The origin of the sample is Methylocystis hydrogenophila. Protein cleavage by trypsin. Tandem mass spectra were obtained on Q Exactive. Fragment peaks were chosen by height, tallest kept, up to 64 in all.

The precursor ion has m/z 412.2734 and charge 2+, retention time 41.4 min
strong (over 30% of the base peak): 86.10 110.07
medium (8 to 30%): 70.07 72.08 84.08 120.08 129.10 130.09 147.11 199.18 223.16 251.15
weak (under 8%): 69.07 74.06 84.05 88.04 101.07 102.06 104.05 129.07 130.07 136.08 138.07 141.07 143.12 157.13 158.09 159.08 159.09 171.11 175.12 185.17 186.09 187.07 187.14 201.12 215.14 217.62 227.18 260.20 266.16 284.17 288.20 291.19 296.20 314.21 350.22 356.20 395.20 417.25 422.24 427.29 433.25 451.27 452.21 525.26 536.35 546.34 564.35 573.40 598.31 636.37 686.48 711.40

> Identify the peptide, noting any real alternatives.
HIVTLLK (prob. 0.99)

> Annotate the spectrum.
y1+ 147.11
y2+ 260.20
y5+ 573.40
y6+ 686.48
b2+ 251.15
b3+ 350.22
b4+ 451.27
b5+ 564.35
y1-H2O+ 129.10
y1-NH3+ 130.09
b4-H2O+ 433.25
b5-H2O+ 546.34
a2+ 223.16
a5+ 536.35
internal-TL-CO 187.14
internal-LL-CO 199.18
internal-VT 201.12
internal-TL 215.14
internal-LL 227.18
internal-IVT-H2O 296.20
internal-IVT 314.21
Imm-V 72.08
Imm-T 74.06
Imm-K-NH3 84.08
Imm-L/I 86.10
Imm-H 110.07

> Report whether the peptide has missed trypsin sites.
Count: 0.

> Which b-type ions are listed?
b2, b3, b4 and b5.